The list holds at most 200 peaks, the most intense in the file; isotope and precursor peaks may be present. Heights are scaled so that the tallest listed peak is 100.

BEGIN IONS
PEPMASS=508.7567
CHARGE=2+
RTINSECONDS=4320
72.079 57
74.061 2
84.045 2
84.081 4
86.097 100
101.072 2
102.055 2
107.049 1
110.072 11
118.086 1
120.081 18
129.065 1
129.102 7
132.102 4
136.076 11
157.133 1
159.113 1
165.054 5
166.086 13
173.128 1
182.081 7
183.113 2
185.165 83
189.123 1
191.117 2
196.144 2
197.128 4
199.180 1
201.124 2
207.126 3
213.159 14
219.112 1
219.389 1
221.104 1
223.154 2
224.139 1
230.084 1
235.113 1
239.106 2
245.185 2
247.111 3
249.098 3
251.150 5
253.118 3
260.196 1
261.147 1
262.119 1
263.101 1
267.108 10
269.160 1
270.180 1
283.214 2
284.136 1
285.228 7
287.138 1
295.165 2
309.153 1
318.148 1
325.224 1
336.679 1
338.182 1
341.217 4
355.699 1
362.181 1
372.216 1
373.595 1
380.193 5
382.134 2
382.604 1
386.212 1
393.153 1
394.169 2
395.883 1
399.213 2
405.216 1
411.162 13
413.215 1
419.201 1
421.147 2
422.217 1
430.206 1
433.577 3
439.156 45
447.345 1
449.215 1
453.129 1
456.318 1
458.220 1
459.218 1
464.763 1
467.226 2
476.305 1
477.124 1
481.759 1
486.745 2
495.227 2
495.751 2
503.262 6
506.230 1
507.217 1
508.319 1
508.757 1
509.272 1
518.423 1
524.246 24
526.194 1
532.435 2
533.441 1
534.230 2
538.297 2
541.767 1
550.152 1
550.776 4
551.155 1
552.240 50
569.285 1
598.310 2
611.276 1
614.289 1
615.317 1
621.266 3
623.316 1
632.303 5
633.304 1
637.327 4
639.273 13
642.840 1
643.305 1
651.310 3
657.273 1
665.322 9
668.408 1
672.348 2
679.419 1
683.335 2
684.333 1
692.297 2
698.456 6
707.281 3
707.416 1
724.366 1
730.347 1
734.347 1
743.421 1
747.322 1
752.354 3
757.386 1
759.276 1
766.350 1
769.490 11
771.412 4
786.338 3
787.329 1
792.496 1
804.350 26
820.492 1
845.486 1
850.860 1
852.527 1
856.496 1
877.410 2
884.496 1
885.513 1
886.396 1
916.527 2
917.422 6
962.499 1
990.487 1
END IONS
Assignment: VIGDEHISF (confidence 99%)
Chemical formula: C46H69N11O15; Calculated mass: 1015.4975 Da; Precursor mass error: +1.4 ppm; Share of listed intensity explained: 57%; Bond coverage: 7 of 8; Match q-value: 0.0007; Residues the ladder does not order: V1-I2
Fragment matches: 166.086 y1, 253.118 y2, 503.262 y4, 632.303 y5, 804.350 y7, 213.159 b2, 270.180 b3, 651.310 b6, 614.289 y5-H2O, 786.338 y7-H2O, 185.165 a2, 623.316 a6, 508.757 prec(2+), 173.128 internal-IS-CO, 183.113 internal-IS-H2O, 201.124 internal-IS, 223.154 internal-HI-CO, 249.098 internal-EH-H2O, 251.150 internal-HI, 267.108 internal-EH, 338.182 internal-HIS, 362.181 internal-EHI-H2O, 380.193 internal-EHI, 382.134 internal-DEH, 439.156 internal-GDEH, 467.226 internal-EHIS, 72.079 imm. V, 84.045 imm. E-H2O, 86.097 imm. L/I, 102.055 imm. E, 110.072 imm. H, 120.081 imm. F, 633.304 y5 13C

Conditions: Species of origin: Homo sapiens. Conditions of this sample: extract: MHC class I immunoprecipitated peptides. The peptides were analyzed without enzymatic digestion. Measurements were performed with orbitrap as the instrument.